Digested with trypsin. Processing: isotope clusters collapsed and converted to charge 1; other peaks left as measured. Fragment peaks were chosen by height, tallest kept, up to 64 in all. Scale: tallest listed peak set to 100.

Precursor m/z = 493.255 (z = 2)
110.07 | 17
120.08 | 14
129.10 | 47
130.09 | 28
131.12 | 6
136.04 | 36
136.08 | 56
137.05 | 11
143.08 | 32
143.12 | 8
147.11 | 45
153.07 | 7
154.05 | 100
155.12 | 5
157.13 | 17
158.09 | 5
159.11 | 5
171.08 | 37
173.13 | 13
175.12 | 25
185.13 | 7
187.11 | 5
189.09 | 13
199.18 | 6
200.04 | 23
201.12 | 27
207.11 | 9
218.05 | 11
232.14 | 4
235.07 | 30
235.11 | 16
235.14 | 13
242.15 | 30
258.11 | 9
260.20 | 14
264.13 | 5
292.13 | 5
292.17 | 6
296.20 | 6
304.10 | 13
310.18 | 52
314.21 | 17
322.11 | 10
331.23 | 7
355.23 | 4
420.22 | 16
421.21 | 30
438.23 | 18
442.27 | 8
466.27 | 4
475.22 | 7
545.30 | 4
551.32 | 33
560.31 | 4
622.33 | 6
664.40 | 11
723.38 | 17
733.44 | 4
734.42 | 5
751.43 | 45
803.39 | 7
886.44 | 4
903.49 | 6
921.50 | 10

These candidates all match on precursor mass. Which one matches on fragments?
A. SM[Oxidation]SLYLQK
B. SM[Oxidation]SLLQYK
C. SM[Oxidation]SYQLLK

Which one? B, SM[Oxidation]SLLQYK.

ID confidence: confident
Assigned peaks: Imm-Y at 136.08; y2 at 310.18; y1-H2O at 129.10; y1 at 147.11; y6 at 751.43; b2-CH4SO at 171.08; y4 at 551.32; y3-NH3 at 421.21; b2 at 235.07; y1-NH3 at 130.09; y3 at 438.23; internal SLL at 314.21; y3-H2O at 420.22; b3-H2O at 304.10; y5 at 664.40; b3 at 322.11; b3-CH4SO at 258.11; internal SLLQ at 442.27; y2-H2O at 292.17; internal SLL-H2O at 296.20; internal LLQ at 355.23